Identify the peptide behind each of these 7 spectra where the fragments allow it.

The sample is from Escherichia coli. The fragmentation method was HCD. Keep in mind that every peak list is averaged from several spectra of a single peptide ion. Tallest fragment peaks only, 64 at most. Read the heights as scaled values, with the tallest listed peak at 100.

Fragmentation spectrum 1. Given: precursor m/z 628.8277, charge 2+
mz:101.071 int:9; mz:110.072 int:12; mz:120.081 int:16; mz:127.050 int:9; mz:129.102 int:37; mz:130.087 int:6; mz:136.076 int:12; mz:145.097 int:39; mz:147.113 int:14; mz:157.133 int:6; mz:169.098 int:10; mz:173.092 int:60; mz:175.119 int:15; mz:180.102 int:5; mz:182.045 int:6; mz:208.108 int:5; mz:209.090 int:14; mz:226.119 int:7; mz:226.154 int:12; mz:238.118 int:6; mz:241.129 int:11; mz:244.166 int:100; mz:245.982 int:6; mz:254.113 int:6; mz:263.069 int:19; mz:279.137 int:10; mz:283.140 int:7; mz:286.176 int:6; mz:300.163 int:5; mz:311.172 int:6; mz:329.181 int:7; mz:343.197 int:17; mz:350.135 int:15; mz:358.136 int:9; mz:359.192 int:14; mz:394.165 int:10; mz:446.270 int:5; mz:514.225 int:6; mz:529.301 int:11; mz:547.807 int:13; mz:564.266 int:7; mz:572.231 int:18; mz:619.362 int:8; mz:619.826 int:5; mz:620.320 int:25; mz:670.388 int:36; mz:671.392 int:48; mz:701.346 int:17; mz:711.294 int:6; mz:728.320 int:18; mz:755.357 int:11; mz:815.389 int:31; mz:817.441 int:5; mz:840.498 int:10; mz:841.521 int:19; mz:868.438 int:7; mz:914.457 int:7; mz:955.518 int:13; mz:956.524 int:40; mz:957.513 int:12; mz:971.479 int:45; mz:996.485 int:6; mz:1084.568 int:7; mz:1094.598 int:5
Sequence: TAIGVNGDAVDPK (prob. 99%)
PTMs: none
Matched intensity: 47%
Source protein: Spermidine/putrescine-binding periplasmic protein (potD, P0AFK9)
Position in protein: 134-146
Assignments: y2 244.166, b2 173.092, y10 971.479, a2 145.097, y1-H2O 129.102, y8 815.389, prec-NH3++ 620.320, b4 343.197, y7 701.346, y1 147.113, y3 359.192, y2-H2O 226.154, y5 529.301, int NGDA 358.136, y9 914.457, y11 1084.568, y1-NH3 130.087, b3 286.176, prec-H2O++ 619.826

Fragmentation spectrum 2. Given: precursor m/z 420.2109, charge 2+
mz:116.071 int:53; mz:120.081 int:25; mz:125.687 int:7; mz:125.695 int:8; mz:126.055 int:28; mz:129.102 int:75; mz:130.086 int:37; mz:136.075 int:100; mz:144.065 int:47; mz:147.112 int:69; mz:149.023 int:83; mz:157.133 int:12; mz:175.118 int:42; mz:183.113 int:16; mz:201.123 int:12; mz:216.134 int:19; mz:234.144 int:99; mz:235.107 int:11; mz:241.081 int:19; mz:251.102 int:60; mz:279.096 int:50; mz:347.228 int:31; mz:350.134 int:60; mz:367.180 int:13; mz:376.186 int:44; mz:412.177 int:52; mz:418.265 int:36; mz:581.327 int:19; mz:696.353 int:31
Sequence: [Acetyl]-TDYAISK (prob. 99%)
PTMs: acetylation on the N-terminus
Matched intensity: 72%
Source protein: Flagellar protein FliL (fliL, P0ABX8)
Position in protein: 2-8
Assignments: imm(Y) 136.075, y2 234.144, y1-H2O 129.102, y1 147.112, int DY-CO 251.102, int DYA 350.134, a1 116.071, int DY 279.096, b1 144.065, y1-NH3 130.086, y4 418.265, y6 696.353, y3 347.228, b2-H2O 241.081, y5 581.327, y2-H2O 216.134, y4-NH3++ 201.123, int YA 235.107

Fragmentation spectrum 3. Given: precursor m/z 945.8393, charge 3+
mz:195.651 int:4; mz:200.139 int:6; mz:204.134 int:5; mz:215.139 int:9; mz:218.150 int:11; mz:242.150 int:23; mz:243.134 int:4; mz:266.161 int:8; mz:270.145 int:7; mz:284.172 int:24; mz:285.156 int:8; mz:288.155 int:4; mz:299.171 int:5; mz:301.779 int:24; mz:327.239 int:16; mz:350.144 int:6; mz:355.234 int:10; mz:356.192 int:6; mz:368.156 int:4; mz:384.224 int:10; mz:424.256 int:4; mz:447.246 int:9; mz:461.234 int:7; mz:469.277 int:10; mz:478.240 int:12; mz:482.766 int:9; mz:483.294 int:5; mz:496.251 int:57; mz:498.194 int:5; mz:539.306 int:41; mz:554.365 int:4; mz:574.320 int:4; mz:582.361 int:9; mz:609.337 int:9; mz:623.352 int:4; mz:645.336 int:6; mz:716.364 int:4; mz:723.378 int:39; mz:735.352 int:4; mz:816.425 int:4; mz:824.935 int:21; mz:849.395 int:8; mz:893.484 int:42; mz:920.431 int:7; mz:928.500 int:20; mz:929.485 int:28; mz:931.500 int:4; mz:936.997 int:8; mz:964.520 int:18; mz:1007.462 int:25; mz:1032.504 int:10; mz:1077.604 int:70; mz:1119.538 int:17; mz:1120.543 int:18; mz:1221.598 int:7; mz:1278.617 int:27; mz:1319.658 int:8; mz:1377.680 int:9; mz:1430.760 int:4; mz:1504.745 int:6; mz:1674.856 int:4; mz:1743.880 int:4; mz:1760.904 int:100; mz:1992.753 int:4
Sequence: TLQMTTLRELPPEERPAAGAVINEAK (prob. 60%)
Assignments: y16++ 824.935, b8-NH3 928.500, y2 218.150, b2 215.139, y18-H2O++ 936.997, y4 461.234, y2-H2O 200.139, y5 574.320, y16-NH3++ 816.425

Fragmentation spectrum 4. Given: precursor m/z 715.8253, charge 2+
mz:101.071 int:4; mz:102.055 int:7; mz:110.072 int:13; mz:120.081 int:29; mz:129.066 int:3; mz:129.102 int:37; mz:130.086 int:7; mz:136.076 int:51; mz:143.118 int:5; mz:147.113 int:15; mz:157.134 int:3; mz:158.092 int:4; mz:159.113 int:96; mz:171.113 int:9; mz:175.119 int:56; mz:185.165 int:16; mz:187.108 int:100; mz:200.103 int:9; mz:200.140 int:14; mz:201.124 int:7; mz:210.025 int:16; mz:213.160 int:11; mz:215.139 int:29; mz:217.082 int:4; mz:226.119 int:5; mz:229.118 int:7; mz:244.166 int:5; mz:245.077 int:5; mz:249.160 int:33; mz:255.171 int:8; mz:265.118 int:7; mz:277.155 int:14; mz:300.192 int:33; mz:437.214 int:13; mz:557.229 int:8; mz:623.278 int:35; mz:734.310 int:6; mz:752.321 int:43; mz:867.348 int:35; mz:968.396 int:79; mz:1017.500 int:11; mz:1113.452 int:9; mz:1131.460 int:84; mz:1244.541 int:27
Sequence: SVIYTDEGEFDR (prob. 99%)
PTMs: none
Matched intensity: 80%
Source protein: Glycerol dehydrogenase (gldA, P0A9S5)
Position in protein: 128-139
Assignments: b2 187.108, a2 159.113, y9 1131.460, y8 968.396, y1 175.119, imm(Y) 136.076, y6 752.321, y7 867.348, y5 623.278, b3 300.192, int IY-CO 249.160, imm(F) 120.081, y10 1244.541, int VI-CO 185.165, int IY 277.155, y3 437.214, int VI 213.160, y9-H2O 1113.452, y9-H2O++ 557.229, int YT 265.118, imm(E) 102.055, y6-H2O 734.310, int DE 245.077, y1-NH3 158.092, int TD 217.082

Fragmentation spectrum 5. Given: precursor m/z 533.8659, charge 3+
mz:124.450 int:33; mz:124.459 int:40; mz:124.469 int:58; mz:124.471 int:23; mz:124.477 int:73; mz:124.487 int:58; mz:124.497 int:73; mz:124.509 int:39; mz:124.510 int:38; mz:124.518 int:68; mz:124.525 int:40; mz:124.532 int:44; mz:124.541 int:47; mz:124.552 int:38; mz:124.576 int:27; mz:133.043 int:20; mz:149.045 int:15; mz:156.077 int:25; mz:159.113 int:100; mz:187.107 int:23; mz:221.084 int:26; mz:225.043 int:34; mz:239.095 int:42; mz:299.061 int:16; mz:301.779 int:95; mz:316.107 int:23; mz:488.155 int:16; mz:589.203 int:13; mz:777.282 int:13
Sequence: SVSSC[Carbamidomethyl]C[Carbamidomethyl]AASTTGDC[Carbamidomethyl]H (prob. 90%)
PTMs: carbamidomethylation on C5, carbamidomethylation on C6 and carbamidomethylation on C14
Matched intensity: 20%
Source protein: Fe(2+) transporter FeoB (feoB, P33650)
Position in protein: 759-773
Assignments: a2 159.113, y1 156.077, y2 316.107, b2 187.107, imm(C(cam)) 133.043, y4 488.155, y5 589.203, y7 777.282

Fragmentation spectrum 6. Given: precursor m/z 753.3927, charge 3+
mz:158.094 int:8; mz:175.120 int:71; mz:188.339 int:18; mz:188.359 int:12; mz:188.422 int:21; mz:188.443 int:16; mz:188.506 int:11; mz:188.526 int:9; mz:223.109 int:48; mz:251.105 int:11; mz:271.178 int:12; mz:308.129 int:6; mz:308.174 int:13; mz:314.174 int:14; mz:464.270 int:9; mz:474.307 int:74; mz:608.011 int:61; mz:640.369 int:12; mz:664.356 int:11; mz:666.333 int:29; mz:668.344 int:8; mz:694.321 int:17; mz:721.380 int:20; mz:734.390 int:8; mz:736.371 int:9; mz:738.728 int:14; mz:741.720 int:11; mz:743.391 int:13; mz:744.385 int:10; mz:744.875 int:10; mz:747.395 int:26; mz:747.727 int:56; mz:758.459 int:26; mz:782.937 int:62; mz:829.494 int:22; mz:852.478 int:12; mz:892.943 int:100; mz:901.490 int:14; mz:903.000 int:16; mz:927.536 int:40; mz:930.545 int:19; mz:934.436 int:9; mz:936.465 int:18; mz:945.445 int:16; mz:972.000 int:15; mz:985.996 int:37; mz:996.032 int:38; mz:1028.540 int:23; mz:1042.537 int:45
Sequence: SYGETRPGNNVRPQLDSVIR (prob. 90%)
PTMs: none
Matched intensity: 63%
Assignments: b16++ 892.943, y4 474.307, y1 175.120, y14++ 782.937, prec-NH3+++ 747.727, a2 223.109, b19++ 1042.537, y8 927.536, y18-NH3++ 996.032, b18++ 985.996, b12++ 666.333, prec-H2O+++ 747.395, b17++ 936.465, b6 694.321, y16-NH3++ 903.000, y15-NH3++ 852.478, y2-NH3 271.178, y11-NH3++ 640.369, b2 251.105, y8++ 464.270, y1-NH3 158.094, b3 308.129

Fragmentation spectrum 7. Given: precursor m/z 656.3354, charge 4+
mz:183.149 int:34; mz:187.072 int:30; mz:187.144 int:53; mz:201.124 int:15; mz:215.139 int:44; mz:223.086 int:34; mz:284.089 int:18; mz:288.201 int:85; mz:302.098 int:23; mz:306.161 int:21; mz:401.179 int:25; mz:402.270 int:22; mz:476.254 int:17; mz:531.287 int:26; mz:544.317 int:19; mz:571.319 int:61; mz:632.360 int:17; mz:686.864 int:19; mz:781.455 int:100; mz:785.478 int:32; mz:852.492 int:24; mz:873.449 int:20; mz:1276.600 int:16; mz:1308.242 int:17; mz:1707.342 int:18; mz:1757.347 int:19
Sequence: TLFTVSAGGQPAYSQDFAPLPADIR (prob. 60%)
Assignments: y7 781.455, y2 288.201, y5 571.319, a2 187.144, b2 215.139, int AD 187.072, y8 852.492, b5-H2O 544.317, int TV 201.124